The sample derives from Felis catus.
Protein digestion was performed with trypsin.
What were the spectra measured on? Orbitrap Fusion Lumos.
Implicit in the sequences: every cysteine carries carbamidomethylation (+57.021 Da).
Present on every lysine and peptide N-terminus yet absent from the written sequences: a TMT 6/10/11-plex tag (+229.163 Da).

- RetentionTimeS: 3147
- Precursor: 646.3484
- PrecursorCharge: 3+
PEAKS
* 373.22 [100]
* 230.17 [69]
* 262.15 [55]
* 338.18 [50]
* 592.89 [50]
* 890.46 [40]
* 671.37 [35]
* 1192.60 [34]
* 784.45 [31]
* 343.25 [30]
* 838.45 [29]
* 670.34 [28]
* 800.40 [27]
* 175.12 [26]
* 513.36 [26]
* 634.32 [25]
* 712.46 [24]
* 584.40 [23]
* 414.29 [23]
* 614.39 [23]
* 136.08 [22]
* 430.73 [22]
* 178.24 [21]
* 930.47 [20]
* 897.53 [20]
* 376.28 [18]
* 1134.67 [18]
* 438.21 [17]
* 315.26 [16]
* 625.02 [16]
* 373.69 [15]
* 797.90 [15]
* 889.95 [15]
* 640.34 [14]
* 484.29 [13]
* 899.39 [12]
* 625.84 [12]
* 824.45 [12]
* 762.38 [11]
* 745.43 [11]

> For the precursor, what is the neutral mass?
First m/z − 1.00728, then × 3: 1936.023 Da.

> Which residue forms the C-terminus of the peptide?
Arginine, written R.

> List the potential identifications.
IAVAQYSDDVRVESR (prob. 0.99)

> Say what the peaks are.
imm Y at 136.08, y1 at 175.12, intact tag at 230.17, y2 at 262.15, a1 at 315.26, b1 at 343.25, y6^2+ at 373.22, b2 at 414.29, y7^2+ at 430.73, int VRVE at 484.29, b3 at 513.36, b4 at 584.40, precursor-18^3+ at 640.34, b5 at 712.46, y6 at 745.43, y13^2+ at 762.38, y14^2+ at 797.90, b13^2+ at 838.45, b9 at 1192.60

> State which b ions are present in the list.
b1, b2, b3, b4, b5, b9 and b13.

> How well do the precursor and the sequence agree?
By calculation the m/z is 646.3478, which means an error of +0.9 ppm.